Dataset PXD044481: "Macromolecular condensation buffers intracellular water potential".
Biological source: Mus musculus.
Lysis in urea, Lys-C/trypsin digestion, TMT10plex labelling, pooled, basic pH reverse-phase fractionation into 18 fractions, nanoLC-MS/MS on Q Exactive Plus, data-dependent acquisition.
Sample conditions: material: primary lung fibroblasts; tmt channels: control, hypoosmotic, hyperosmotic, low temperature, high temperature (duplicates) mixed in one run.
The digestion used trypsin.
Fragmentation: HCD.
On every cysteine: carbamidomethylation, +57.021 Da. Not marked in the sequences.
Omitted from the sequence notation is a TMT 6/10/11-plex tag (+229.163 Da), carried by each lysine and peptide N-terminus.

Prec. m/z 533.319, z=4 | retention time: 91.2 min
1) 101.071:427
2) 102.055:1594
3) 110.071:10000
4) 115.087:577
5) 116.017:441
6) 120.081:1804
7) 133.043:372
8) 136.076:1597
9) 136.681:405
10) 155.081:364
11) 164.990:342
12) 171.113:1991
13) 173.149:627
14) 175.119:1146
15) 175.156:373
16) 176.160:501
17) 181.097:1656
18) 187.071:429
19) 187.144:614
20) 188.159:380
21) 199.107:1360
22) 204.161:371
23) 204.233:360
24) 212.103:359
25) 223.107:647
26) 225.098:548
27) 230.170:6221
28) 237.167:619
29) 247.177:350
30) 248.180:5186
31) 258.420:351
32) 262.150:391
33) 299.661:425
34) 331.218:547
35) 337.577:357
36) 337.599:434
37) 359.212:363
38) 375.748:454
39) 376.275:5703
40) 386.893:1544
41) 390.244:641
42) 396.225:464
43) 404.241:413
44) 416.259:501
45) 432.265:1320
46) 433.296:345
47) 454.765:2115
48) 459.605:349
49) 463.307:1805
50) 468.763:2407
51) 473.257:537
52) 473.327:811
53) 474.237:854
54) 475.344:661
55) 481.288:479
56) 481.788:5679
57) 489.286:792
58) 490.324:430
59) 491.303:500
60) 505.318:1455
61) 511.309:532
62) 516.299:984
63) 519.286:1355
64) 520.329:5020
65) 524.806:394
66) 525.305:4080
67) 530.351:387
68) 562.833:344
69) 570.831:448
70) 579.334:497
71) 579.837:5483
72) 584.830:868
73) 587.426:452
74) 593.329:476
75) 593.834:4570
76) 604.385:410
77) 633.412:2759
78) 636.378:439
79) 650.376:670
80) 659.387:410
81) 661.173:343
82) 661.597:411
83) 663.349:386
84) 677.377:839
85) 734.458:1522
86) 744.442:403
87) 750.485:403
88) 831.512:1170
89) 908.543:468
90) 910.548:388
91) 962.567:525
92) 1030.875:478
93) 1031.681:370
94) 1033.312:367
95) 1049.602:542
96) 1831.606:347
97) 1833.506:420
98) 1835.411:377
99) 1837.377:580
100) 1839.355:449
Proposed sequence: KYPDSHLPTLGSK (99%)
Modifications: only the fixed ones
Formula: C89[13C]12H163N20[15N]3O26
Matched intensity: 53%
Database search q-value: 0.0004
Observed mass: 2129.247 Da
Order taken from the database: P3-D4
Peak annotations: 110.071 (H immonium), 230.170 (whole tag), 376.275 (y1), 481.788 (b4(2+)), 520.329 (y3), 593.834 (b6(2+)), 525.305 (b5(2+)), 633.412 (y4), 171.113 (int(LG)), 463.307 (y2), 181.097 (int(PT-18)), 136.076 (Y immonium), 734.458 (y5), 199.107 (int(PT)), 831.512 (y6), 516.299 (b5-18(2+)), 584.830 (b6-18(2+)), 650.376 (b7(2+)), 225.098 (int(SH)), 1049.602 (b5), 962.567 (b4), 416.259 (y6(2+)), 396.225 (b6(3+)), 375.748 (b2(2+)), 587.426 (b1), 750.485 (b2)